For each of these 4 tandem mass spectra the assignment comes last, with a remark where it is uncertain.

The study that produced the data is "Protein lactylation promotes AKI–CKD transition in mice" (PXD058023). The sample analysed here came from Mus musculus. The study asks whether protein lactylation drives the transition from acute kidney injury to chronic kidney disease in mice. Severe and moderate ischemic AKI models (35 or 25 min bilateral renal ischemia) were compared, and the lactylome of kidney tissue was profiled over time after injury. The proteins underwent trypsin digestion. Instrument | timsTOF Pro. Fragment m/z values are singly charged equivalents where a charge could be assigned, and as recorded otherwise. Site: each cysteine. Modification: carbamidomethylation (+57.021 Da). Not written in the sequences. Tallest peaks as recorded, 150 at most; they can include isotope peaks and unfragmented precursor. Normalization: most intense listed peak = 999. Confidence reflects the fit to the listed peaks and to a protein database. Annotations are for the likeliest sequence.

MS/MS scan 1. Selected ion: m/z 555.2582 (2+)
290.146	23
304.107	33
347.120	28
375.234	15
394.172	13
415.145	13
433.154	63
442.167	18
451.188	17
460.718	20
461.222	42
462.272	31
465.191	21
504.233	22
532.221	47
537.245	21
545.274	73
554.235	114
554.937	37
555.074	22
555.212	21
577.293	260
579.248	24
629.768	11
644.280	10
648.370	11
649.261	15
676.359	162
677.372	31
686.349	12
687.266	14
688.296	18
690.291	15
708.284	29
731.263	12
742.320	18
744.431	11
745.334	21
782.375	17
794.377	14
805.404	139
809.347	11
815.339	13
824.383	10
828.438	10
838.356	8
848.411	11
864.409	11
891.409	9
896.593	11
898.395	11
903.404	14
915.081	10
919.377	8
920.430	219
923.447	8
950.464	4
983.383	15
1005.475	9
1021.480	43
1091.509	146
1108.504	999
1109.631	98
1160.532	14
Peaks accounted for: 375.234 y2, 415.145 b4-H2O, 433.154 b4, 460.718 y7++, 461.222 y7++ isotope, 462.272 y3, 532.221 b5, 577.293 y4, 676.359 y5, 805.404 y6, 903.404 y7-NH3, 920.430 y7, 1021.480 y8, 1108.504 parent
Top hit: STDEVDSK[Lactyl]R via the M+1 peak (confidence 0.90)
Modifications: lactylation on K8

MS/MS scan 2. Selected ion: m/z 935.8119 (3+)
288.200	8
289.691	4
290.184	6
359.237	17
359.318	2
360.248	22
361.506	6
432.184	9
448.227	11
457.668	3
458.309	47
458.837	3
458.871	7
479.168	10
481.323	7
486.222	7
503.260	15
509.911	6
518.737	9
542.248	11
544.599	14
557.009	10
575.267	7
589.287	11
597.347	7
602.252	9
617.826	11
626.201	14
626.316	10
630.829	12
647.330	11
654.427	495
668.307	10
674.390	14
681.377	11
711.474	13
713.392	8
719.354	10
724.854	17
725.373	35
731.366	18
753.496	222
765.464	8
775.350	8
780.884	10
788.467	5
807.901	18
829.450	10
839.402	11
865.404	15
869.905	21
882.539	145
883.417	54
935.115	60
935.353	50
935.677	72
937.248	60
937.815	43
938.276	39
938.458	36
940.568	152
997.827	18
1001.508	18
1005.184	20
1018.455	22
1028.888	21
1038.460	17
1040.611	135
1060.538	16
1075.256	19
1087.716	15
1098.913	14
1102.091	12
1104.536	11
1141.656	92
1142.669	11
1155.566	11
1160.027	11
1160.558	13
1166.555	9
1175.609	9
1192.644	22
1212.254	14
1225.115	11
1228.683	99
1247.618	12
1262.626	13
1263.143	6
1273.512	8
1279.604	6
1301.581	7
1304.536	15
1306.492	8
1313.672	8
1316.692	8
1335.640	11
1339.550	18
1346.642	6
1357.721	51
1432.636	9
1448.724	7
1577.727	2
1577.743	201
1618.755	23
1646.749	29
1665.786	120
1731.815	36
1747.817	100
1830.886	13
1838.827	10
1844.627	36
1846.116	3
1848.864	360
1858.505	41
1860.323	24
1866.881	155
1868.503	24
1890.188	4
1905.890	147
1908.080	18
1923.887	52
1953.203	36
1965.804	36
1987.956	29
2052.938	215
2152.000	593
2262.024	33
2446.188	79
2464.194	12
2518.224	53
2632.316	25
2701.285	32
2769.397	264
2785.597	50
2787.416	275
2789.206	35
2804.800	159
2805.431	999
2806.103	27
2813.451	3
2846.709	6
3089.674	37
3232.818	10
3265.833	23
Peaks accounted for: 288.200 y2, 359.237 y3, 458.309 y4, 654.427 y6, 668.307 b11++, 724.854 b12++, 753.496 y7, 829.450 y16-NH3++, 882.539 y8, 883.417 b15++, 1018.455 b18-NH3++, 1040.611 y10, 1141.656 y11, 1142.669 y11 isotope, 1228.683 y12, 1357.721 y13, 1577.743 b13, 1646.749 b14-H2O, 1747.817 b15-H2O, 1848.864 b16-H2O, 1866.881 b16, 1905.890 b17-H2O, 1923.887 b17, 2052.938 b18, 2152.000 b19, 2518.224 b23, 2805.431 parent
Top hit: K[hydroxyisobutyryl]TFSHELSDFGLESTTGEVPVVAIR (confidence 0.75)

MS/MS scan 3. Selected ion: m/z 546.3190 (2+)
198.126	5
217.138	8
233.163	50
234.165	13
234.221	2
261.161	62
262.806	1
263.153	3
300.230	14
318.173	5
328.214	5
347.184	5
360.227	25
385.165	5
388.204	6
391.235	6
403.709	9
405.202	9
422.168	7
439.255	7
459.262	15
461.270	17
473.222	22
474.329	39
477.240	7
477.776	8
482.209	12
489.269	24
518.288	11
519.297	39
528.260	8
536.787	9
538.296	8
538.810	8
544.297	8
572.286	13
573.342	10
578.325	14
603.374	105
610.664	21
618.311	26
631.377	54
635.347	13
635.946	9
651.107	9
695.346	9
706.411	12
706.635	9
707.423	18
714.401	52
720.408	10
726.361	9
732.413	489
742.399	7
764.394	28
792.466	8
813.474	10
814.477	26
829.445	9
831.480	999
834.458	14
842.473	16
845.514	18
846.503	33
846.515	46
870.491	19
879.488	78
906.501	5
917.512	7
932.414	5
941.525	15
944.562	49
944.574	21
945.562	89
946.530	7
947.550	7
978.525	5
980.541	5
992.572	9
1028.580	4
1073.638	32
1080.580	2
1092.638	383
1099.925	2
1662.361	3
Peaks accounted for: 233.163 a2, 234.165 a2 isotope, 261.161 b2, 360.227 b3, 473.222 int(EEK[hydroxyisobutyryl]), 474.329 y3, 489.269 b4, 603.374 y4, 618.311 b5, 714.401 y5-H2O, 732.413 y5, 813.474 y6-H2O, 831.480 y6, 944.562 y7
Top hit: FLVEEK[hydroxyisobutyryl]IK (confidence 0.75); else FLVEEKIK[hydroxyisobutyryl] (confidence 0.10)
The site of the modification is ambiguous.

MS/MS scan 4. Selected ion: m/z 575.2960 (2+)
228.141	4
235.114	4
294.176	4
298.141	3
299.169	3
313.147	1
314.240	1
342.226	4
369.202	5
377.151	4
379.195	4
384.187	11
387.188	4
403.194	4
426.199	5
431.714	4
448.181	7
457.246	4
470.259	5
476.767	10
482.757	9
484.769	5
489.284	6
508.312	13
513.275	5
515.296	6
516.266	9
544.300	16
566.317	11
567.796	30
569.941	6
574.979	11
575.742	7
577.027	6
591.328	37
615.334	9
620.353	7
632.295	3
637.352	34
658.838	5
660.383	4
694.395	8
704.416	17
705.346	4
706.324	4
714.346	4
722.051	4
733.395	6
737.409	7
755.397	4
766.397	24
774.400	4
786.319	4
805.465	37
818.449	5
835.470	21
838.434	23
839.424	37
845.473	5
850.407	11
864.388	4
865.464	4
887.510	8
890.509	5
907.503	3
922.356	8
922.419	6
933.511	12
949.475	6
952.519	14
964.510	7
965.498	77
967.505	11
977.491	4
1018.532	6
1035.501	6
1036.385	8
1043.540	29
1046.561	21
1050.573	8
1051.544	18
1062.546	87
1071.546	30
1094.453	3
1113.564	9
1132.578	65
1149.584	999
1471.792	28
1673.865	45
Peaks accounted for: 313.147 b3, 384.187 b4, 508.312 y3, 637.352 y4, 766.397 y5, 965.498 y7, 1062.546 y8, 1149.584 parent
Top hit: SPQAEEK[hydroxyisobutyryl]FK (confidence 0.30); else SPQAEEKFK[hydroxyisobutyryl] (confidence 0.05)
The site of the modification is ambiguous.